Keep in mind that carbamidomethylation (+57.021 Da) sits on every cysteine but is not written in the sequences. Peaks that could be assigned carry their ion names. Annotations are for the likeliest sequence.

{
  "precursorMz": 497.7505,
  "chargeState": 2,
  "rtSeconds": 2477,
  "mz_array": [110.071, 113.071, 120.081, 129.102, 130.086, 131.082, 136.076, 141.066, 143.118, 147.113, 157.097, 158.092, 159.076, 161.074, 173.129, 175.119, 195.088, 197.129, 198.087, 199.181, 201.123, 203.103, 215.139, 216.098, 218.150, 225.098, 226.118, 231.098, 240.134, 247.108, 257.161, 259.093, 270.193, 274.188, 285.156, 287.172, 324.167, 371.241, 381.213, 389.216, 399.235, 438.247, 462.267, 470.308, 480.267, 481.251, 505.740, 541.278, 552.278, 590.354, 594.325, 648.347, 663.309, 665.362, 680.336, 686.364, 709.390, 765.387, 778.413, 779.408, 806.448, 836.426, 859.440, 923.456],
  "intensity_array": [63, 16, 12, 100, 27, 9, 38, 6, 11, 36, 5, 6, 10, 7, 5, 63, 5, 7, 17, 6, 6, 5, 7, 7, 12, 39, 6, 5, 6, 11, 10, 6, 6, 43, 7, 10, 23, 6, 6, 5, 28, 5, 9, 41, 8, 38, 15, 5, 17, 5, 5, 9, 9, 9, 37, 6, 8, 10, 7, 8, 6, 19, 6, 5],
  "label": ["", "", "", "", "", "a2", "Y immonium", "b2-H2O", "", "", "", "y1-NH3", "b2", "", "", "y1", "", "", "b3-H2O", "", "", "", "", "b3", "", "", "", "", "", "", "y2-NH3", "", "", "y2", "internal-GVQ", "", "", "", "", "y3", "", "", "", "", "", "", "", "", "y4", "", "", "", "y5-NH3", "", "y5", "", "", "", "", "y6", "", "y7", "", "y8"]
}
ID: ASGVQYDVR - 99%
Mods: none | Formula: C42H67N13O15 | Theoretical neutral mass: 993.4880 Da | Backbone bonds with an ion: 8 of 8 | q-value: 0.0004 | Observed mass: 993.486 Da

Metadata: Cleavage enzyme: trypsin. Note that the data were acquired on Orbitrap Exploris 480 with HCD fragmentation.